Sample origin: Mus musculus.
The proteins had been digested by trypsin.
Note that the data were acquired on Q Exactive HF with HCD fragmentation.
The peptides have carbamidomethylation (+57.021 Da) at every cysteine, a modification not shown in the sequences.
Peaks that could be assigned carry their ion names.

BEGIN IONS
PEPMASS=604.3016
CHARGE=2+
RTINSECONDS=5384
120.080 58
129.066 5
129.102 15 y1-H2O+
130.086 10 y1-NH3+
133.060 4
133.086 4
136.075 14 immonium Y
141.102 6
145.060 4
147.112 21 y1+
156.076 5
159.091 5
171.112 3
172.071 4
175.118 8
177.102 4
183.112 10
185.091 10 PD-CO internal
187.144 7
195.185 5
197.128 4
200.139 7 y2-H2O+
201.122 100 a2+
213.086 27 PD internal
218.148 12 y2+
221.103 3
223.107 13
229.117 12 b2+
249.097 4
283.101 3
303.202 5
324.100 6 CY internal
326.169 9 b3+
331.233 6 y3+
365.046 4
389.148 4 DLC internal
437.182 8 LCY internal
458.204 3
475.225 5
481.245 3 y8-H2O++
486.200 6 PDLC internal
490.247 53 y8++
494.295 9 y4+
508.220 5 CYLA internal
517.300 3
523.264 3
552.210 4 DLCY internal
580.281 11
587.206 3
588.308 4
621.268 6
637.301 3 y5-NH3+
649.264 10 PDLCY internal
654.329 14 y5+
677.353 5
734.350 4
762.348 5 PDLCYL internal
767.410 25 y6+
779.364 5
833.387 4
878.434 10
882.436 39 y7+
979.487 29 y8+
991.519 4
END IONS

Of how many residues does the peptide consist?
10 amino acid residues.

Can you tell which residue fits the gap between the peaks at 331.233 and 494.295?
That is a gap of 163.062, so it matches tyrosine (Y) (residue mass 163.063).

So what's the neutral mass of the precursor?
M = (m/z − 1.00728) × 2 = 1206.589 Da.

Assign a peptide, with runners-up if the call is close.
DLPDLCYLAK, probability 99%